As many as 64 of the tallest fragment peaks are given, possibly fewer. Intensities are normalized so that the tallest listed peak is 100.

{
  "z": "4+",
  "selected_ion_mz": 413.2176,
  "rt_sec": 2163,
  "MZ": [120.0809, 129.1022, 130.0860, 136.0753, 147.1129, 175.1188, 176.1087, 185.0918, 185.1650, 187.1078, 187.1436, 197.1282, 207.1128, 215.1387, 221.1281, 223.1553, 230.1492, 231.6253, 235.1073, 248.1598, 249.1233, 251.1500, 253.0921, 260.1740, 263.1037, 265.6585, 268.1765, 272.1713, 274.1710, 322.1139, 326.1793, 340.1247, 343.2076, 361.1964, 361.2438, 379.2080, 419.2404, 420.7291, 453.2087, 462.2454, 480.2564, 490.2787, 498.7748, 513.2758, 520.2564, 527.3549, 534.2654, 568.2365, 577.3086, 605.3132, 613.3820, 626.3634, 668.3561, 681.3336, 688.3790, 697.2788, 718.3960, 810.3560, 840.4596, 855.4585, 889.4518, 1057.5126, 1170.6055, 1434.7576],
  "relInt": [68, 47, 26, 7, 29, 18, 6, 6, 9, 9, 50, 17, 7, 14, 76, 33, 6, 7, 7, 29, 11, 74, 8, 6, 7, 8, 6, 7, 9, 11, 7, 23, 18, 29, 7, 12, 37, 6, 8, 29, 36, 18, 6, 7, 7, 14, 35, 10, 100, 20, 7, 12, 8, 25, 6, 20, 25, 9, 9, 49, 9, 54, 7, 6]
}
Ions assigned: 147.11 y1+; 248.16 y2+; 361.24 y3+; 605.31 y5+; 718.40 y6+; 855.46 y7+; 1057.51 y9+; 1170.61 y10+; 251.15 b2+; 379.21 b3+; 480.26 b4+; 129.10 y1-H2O+; 130.09 y1-NH3+; 230.15 y2-H2O+; 520.26 y9-H2O++; 361.20 b3-H2O+; 462.25 b4-H2O+; 231.63 b4-H2O++; 223.16 a2+; 322.11 int. SDH-H2O; 340.12 int. SDH; 453.21 int. LSDH
Best candidate: HLQTLSDHIDEITK, probability 99%
Modified residues: none
Theoretical neutral mass: 1648.8420 Da
Error: -0.5 ppm
Cleavages seen: 10 of 13
Source protein: ATPase inhibitor, mitochondrial (SMACR_00626, A0A8S8ZYI3)
Residues: 75-88

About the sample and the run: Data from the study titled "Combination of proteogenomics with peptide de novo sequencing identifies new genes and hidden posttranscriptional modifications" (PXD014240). Sample organism: Sordaria macrospora. Conditions of this sample: strain: R19027 (wild type); genotype: wild type; genome: PRJNA391581; material: mycelium; time: 7 days; medium: BMM liquid medium; method: trypsin digestion, pH 8. The digesting enzyme was trypsin.